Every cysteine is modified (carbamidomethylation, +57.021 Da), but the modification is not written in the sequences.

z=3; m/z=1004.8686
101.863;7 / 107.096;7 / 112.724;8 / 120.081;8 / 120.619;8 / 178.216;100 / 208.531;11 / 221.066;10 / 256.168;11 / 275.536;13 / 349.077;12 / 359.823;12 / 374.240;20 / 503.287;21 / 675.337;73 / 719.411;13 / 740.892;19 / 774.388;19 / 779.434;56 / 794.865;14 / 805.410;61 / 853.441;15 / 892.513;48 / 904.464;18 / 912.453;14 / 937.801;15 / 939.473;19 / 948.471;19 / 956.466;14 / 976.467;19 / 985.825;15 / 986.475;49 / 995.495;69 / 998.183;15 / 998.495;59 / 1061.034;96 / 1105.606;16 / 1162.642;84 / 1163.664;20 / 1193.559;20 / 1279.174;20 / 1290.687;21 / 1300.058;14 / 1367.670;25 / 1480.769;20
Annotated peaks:
  374.240 y3
  503.287 y4
  779.434 y6
  892.513 y7
  1105.606 y9
  1162.642 y10
  1290.687 y11
  1367.670 b13
  1480.769 b14
  740.892 b14²⁺
  805.410 b15²⁺
  1061.034 b20²⁺
  675.337 b13-H2O²⁺
  853.441 b16-NH3²⁺
  1163.664 y10 13C
Hits:
1) DLIISISHDNTSALELQGNVIYLEVQK | 0.90
Formula: C133H218N34O45
Precursor mass error: +0.8 ppm
Share of listed intensity explained: 48%
Backbone bonds with an ion: 10 of 26
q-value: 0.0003
Observed mass: 3011.584 Da
Stretches of unproven order: D1-A13, N19-V20, Y22-L23, V25-K27

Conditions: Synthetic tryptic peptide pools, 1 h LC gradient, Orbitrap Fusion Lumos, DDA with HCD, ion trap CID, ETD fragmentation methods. Sample conditions: run type: standard; material: synthetic tryptic peptide pool. Fragmentation technique: HCD. The sample consists of synthetic peptides.